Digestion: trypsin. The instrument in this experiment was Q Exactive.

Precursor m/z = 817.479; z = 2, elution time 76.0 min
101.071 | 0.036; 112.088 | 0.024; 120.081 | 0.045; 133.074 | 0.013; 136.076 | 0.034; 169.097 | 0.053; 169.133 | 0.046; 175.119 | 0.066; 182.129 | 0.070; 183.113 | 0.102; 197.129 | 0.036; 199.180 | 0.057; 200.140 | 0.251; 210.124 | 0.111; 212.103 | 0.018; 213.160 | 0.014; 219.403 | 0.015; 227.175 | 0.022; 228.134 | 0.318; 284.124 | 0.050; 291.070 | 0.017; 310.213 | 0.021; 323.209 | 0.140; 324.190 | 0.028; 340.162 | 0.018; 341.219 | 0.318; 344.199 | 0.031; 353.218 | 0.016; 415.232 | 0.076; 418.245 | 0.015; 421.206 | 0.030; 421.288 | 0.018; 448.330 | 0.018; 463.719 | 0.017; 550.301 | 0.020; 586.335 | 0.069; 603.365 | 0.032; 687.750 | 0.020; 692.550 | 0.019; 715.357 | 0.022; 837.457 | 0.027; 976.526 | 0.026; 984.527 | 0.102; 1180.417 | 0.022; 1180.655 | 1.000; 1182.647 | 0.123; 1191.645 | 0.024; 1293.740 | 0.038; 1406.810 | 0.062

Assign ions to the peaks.
101.07: a1, 112.09: immonium R-NH3, 120.08: immonium F, 136.08: immonium Y, 169.10: int. PA, 169.13: int. PV-CO, 175.12: y1, 197.13: int. PV, 199.18: int. LI-CO, 200.14: a2, 210.12: b2-H2O, 213.16: int. VL, 227.18: int. LI, 228.13: b2, 310.21: int. IPV, 323.21: b3-H2O, 324.19: b3-NH3, 341.22: b3, 344.20: int. PVF, 415.23: int. PVFA, 418.25: y3-NH3, 586.34: y5-NH3, 603.37: y5, 837.46: y7, 984.53: y8, 1180.66: y10, 1182.65: b11-NH3, 1293.74: y11, 1406.81: y12

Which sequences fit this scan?
#1 QVLIPVFAYPALFR - very strong, 99%

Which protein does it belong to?
U32 family peptidase (TPE_1022, S5ZZ67, Treponema pedis), residues 619 to 632.

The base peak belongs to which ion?
m/z 1180.655 is identified as y10, representing the last 10 residues (PVFAYPALFR), charge 1+.